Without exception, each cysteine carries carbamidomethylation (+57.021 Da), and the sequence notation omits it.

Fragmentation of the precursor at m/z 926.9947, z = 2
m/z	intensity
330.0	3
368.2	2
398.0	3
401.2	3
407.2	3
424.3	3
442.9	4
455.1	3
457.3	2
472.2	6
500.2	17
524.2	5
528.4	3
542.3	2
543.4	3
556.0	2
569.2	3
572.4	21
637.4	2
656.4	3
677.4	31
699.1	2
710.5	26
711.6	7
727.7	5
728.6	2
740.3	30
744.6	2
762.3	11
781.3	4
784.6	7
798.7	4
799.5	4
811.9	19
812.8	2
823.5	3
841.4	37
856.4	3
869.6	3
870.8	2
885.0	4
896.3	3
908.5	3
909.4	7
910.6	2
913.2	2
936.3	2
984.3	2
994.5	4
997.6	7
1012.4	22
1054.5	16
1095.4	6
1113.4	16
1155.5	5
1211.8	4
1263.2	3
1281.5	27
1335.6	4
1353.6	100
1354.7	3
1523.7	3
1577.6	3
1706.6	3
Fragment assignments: {"572.4": "y6", "740.3": "y8 +PA", "841.4": "y9 +T", "997.6": "y11 +GV", "1054.5": "y12 +G", "1155.5": "y13 +T", "1353.6": "y15 +PT", "677.4": "y15++", "1523.7": "y17 +GL", "762.3": "y17++", "811.9": "y18++ +V", "500.2": "b5", "799.5": "b8 +PTT", "856.4": "b9 +G", "913.2": "b10 +G", "1012.4": "b11 +V", "1113.4": "b12 +T", "1281.5": "b14 +PA", "1577.6": "b18", "1706.6": "b19 +E", "401.2": "y4-NH3", "1335.6": "y15-H2O", "781.3": "b8-H2O", "994.5": "b11-H2O", "1095.4": "b12-H2O", "472.2": "a5", "1354.7": "y15 13C"}
Peptide call: VMVGLPTTGGVTPAPGAAEK
Match confidence: 0.99
Runners-up: -
PTMs: none | Formula: C81H137N21O26S | Calculated mass: 1851.9764 Da | Bond coverage: 12 of 19 | From protein: Mitochondrial phosphate transporter (Os02g0767500, Q0DX92) | Protein's organism: Oryza sativa

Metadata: The sample was obtained from Oryza sativa. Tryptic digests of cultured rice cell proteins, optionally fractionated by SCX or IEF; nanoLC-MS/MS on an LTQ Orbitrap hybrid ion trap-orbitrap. Recorded for this sample: material: undifferentiated cultured cells; extract: tryptic digest. Digestion protease: trypsin. The mass spectrometer used for acquisition was LTQ Orbitrap. Fragment masses are of low resolution, good to about 0.5 m/z.